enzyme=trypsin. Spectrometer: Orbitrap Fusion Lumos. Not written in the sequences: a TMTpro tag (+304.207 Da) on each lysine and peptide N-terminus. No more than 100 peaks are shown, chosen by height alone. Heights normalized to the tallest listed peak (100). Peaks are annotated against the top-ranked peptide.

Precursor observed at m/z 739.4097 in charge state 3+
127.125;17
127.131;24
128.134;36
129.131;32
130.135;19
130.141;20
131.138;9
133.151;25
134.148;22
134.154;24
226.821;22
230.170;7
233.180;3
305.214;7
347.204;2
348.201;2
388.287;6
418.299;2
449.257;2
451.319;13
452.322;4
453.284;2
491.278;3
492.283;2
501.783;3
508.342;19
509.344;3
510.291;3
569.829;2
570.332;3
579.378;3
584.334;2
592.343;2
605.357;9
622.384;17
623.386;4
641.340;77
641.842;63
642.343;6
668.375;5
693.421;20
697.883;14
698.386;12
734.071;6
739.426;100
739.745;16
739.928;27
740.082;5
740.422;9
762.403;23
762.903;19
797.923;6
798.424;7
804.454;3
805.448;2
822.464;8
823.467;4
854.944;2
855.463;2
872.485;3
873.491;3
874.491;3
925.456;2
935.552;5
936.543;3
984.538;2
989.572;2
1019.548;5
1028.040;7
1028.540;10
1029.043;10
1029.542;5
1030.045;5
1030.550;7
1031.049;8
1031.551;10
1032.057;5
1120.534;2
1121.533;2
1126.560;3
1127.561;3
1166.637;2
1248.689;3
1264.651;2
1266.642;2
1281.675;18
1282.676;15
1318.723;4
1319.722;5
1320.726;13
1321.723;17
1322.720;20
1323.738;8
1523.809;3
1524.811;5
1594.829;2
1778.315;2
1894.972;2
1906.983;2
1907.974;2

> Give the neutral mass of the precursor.
2215.207 Da, i.e. (m/z − 1.00728) × 3.

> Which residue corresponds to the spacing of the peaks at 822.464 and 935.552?
Measured gap 113.088 versus residue mass 113.084: a match to leucine or isoleucine (L/I).

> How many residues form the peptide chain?
15 residues.

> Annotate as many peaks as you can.
451.32 is y1 +K; 508.34 is y2 +G; 622.38 is y3 +N; 693.42 is y4 +A; 822.46 is y5 +E; 935.55 is y6 +I; 418.30 is b1 +L; 510.29 is b7(2+); 1166.64 is b8 +F; 1281.68 is b9 +D; 641.34 is b9(2+); 697.88 is b10(2+) +I; 1523.81 is b11 +E; 762.40 is b11(2+); 1594.83 is b12 +A; 797.92 is b12(2+); 854.94 is b13(2+) +N; 605.36 is y3-17; 804.45 is y5-18; 501.78 is b7-17(2+); 1264.65 is b9-17; 305.21 is tag ion; 127.13 is tag reporter; 127.13 is tag reporter; 128.13 is tag reporter; 129.13 is tag reporter; 130.14 is tag reporter; 130.14 is tag reporter; 131.14 is tag reporter; 133.15 is tag reporter; 134.15 is tag reporter; 134.15 is tag reporter; 452.32 is y1 isotope; 509.34 is y2 isotope; 623.39 is y3 isotope; 641.84 is b9(2+) isotope; 642.34 is b9(2+) 2nd isotope; 698.39 is b10(2+) isotope; 762.90 is b11(2+) isotope; 798.42 is b12(2+) isotope; 823.47 is y5 isotope; 1282.68 is b9 isotope; 1524.81 is b11 isotope

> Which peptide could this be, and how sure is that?
LRGETASFDIEANGK
Match probability: 0.99
Alternatives: none found